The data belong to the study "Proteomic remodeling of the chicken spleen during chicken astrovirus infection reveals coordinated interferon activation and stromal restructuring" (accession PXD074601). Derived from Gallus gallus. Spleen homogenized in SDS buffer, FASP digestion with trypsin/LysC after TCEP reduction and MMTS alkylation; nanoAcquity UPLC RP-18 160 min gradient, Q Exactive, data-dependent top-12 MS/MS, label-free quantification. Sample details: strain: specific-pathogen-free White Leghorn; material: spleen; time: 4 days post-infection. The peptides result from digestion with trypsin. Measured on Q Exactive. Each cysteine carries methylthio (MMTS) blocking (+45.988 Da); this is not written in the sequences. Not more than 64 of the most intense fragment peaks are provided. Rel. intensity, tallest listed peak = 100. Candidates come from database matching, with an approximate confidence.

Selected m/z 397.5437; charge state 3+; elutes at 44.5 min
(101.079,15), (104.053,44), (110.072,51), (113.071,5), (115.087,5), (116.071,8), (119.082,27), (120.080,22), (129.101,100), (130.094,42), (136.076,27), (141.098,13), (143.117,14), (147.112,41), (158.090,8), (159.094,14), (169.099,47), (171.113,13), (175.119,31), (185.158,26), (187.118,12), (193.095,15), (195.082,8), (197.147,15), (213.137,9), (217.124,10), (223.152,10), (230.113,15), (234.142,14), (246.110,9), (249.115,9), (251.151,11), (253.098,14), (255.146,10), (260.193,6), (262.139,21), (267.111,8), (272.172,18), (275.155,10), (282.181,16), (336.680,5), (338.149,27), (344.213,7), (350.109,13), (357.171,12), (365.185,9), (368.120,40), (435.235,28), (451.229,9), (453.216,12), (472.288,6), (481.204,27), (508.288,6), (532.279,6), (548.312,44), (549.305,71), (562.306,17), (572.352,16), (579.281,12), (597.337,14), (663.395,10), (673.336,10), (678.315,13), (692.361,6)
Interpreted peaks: y1 147.11; y2 260.19; y5 597.34; b2 253.10; b3 368.12; b4 481.20; y1-H2O 129.10; y4-H2O 508.29; b3-H2O 350.11; immonium H 110.07
Proposed peptides: {"HDDLLAEHIK": "99%"}
Mods: none
Molecular formula: C52H83N15O17
Precursor error: +0.1 ppm
Intensity explained: 26%
Bonds covered: 6 of 9
From protein: Integrator complex subunit 3 (INTS3, A0A8V1AI04)
Location: 902-911
Precursor neutral mass: 1189.609 Da
Stretches of unproven order: H1-D2, A6-H8